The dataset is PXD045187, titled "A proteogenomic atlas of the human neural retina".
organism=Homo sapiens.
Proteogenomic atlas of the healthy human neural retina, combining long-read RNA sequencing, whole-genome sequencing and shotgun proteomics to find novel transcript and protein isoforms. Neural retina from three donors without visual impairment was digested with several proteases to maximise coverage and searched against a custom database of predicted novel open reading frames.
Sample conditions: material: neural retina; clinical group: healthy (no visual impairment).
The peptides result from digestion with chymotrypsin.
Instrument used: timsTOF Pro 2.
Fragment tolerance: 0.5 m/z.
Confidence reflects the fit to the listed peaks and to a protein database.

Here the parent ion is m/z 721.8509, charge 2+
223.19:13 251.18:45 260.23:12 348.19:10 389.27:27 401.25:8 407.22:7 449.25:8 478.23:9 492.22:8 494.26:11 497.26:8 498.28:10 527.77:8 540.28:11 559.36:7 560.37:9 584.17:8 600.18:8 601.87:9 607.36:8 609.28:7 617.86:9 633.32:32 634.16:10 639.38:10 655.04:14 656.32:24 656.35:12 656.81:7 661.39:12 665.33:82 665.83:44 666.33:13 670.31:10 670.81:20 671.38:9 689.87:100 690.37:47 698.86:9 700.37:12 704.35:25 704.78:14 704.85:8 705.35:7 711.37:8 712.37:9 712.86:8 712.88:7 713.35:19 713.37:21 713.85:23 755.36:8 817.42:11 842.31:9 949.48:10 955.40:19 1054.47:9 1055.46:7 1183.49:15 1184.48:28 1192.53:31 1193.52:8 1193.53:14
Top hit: LHNEDQM[Oxidation]AVEKL 0.99
Modified residues: oxidation on M7 | Share of listed intensity explained: 36% | From protein: Transaldolase (TALDO1, P37837) | Protein positions: 297-308
Assignments: {"a2": 223.19, "b2": 251.18, "y2": 260.23, "b3-NH3": 348.19, "y3": 389.27, "b8(2+)": 478.23, "b4": 494.26, "b9(2+)": 527.77, "y5": 559.36, "b5": 609.28, "b11(2+) or y11-H2O(2+)": 656.32, "y11(2+)": 665.33, "precursor-H2O(2+)": 712.86, "y7-NH3": 817.42, "y8": 949.48, "b8": 955.40, "b9": 1054.47, "b9 iso1": 1055.46, "b10": 1183.49, "y10": 1192.53, "y10 iso1": 1193.52}